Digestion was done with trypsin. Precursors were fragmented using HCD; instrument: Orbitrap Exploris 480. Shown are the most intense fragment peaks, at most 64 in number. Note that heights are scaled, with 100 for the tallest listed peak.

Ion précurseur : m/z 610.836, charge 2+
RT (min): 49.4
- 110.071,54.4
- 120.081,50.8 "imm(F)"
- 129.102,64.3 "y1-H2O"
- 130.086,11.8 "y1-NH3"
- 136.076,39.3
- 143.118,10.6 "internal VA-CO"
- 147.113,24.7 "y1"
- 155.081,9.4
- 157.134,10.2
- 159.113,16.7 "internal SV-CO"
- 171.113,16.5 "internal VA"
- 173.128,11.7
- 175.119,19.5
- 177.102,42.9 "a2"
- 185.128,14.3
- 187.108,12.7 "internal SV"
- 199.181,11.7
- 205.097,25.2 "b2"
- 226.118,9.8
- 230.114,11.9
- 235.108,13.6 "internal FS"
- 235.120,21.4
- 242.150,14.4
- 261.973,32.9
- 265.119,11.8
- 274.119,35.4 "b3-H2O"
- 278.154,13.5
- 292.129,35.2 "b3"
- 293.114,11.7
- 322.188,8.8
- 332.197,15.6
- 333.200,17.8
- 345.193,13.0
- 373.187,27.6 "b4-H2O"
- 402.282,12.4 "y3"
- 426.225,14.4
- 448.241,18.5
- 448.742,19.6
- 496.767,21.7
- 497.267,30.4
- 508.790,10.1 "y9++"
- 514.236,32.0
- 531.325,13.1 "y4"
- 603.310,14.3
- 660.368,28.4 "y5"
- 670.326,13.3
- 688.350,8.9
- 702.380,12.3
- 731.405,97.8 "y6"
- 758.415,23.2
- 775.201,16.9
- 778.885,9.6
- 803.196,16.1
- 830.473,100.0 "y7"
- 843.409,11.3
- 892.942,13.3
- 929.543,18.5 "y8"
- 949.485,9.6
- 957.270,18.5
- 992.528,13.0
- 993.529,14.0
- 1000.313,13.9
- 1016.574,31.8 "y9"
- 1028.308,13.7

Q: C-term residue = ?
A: Lysine [K].

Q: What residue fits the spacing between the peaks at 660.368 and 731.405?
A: Here the gap is 71.037, a match for alanine (A) with its residue mass of 71.037.

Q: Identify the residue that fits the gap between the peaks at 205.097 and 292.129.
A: The step is 87.032; serine (S) has residue mass 87.032 and matches it.

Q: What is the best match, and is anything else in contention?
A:
#1 GFSVVAEEVRK	99%